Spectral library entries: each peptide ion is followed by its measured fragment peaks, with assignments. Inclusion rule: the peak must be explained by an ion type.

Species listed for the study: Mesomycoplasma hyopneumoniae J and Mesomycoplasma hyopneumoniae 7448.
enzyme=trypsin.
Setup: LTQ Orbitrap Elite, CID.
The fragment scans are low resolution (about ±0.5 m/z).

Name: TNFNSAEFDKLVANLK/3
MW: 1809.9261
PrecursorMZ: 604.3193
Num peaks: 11
215.99 5 b2
445.34 3 y4
524.39 4 y9²⁺
544.18 5 y5
577.81 3 b10²⁺
624.36 9 y11²⁺
657.32 2 y6
668.01 25 y12²⁺
725.02 34 y13²⁺
798.58 100 y14²⁺
855.60 6 y15²⁺
Probability: 99%

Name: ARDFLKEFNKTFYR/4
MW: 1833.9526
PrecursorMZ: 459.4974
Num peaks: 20
338.16 17 y2
343.15 16 b3
411.56 31 y9³⁺
450.92 48 b11³⁺
485.23 45 y3
486.26 10 y3 isotope
488.39 9 y7²⁺
490.29 11 b4
491.37 3 b4 isotope
498.42 33 y11³⁺
543.99 18 y8-H2O²⁺
552.94 17 y8²⁺
554.48 10 b13³⁺
586.36 23 y4
587.33 6 y4 isotope
603.29 21 b5
604.28 6 b5 isotope
616.97 25 y9²⁺
625.51 100 b10²⁺
731.50 2 b6
Probability: 99%